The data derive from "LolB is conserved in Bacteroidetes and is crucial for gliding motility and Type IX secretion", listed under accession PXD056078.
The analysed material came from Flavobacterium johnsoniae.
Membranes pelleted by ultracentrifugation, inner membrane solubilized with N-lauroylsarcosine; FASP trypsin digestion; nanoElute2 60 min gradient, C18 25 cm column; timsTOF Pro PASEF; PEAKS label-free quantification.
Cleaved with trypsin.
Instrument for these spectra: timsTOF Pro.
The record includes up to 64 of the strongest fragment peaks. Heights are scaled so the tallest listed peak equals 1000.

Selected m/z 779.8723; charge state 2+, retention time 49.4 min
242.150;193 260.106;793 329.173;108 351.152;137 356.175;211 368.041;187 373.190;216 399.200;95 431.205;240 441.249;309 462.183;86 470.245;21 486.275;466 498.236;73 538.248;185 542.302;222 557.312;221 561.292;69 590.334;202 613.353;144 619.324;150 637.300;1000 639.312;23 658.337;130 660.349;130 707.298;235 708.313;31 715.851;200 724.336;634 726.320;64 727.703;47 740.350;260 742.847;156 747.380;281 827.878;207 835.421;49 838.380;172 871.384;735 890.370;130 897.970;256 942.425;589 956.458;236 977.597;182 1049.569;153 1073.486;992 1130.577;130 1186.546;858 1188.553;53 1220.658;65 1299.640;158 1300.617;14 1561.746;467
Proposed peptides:
* MQLLMAFSPDSYR (99%)
Elemental formula: C69H107N17O20S2 | Precursor error: -1.2 ppm | Intensity explained: 53% | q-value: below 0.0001 | Observed mass: 1557.730 Da | Order taken from the database: M1-Q2, P9-R13
Identified fragments:
- QL internal, 242.15
- b2, 260.11
- b3, 373.19
- b4, 486.28
- y5, 637.30
- y6-17, 707.30
- y6, 724.34
- b7, 835.42
- y7, 871.38
- y8, 942.43
- y9, 1073.49
- y10, 1186.55
- y11, 1299.64